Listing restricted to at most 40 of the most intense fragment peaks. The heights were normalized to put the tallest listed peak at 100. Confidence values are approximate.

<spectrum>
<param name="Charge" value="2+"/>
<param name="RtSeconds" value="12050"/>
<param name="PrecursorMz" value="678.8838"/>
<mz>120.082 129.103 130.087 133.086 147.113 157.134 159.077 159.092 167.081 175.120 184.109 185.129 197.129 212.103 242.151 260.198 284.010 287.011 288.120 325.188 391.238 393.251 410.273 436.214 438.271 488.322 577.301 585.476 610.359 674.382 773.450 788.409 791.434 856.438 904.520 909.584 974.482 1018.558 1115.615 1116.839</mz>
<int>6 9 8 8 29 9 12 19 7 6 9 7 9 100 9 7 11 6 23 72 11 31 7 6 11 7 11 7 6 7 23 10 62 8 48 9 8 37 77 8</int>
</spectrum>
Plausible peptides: {"AGIPNLITADMIK": "99%"}
Mass error: +3.5 ppm | Bonds covered: 8 of 12 | Taxon: Homo sapiens | Observed mass: 1355.753 Da
Ion assignments: 147.113 = y1, 260.198 = y2, 391.238 = y3, 577.301 = y5, 791.434 = y7, 904.520 = y8, 1018.558 = y9, 1115.615 = y10, 242.151 = b3, 129.103 = y1-H2O, 130.087 = y1-NH3, 184.109 = int(PN-CO), 212.103 = int(PN), 288.120 = int(TAD), 325.188 = int(IPN), 438.271 = int(IPNL), 610.359 = int(PNLITA)

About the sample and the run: Biological source: Homo sapiens. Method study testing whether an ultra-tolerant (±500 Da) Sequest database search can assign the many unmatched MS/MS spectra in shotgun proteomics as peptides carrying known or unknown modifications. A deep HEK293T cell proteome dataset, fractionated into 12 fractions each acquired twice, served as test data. Sample details: strain: HEK293T; material: cells; method: Q Exactive, data-dependent MS/MS. MS/MS fragmentation: HCD.